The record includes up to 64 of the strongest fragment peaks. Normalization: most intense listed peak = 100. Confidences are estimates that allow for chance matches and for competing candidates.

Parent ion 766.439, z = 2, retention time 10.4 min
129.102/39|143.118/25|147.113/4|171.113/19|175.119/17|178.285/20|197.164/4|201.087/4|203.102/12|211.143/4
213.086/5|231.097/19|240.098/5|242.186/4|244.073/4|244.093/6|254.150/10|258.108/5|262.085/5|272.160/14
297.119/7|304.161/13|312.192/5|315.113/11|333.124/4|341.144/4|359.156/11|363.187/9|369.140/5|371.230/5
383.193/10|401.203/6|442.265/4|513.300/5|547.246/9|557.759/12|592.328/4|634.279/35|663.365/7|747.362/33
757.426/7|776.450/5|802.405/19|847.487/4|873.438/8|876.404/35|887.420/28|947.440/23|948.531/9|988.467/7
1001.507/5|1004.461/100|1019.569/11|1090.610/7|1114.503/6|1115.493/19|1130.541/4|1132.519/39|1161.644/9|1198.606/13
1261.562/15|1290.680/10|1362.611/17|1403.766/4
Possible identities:
  KLEAAATALATKSEK (0.90)
Theoretical neutral mass: 1530.8617 Da | Share of listed intensity explained: 18% | Bonds covered: 12 of 14 | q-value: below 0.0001 | Source protein: Large ribosomal subunit protein uL4 (Rpl4, Q9D8E6) | Protein's organism: Mus musculus | Measured neutral mass: 1530.863 Da | Order taken from the database: T11-K12, S13-E14
Annotation: 129.102 [y1-H2O], 147.113 [y1], 242.186 [b2], 363.187 [y3], 371.230 [b3], 442.265 [b4], 513.300 [b5], 592.328 [y5], 663.365 [y6], 757.426 [p-H2O 2+], 776.450 [y7], 847.487 [y8], 948.531 [y9], 1019.569 [y10], 1090.610 [y11], 1161.644 [y12], 1290.680 [y13], 1403.766 [y14]
Probable co-eluting peptide: AVTEQGAELSNEER (2+), giving 171.113 [b2], 175.119 [y1], 272.160 [b3], 304.161 [y2], 401.203 [b4], 547.246 [y4], 634.279 [y5], 747.362 [y6], 876.404 [y7], 947.440 [y8], 1004.461 [y9], 1132.519 [y10], 1261.562 [y11], 1362.611 [y12]

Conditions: Taxon: Mus musculus. Sample details: material: chromatoid body from testis; genotype: Smg6 germ-cell conditional knockout (Ngn3-Cre); extract: DDX4 immunoprecipitation (chromatoid body isolation). Proteins were digested with trypsin. The fragmentation method was HCD, and the measurements were made on LTQ Orbitrap Elite.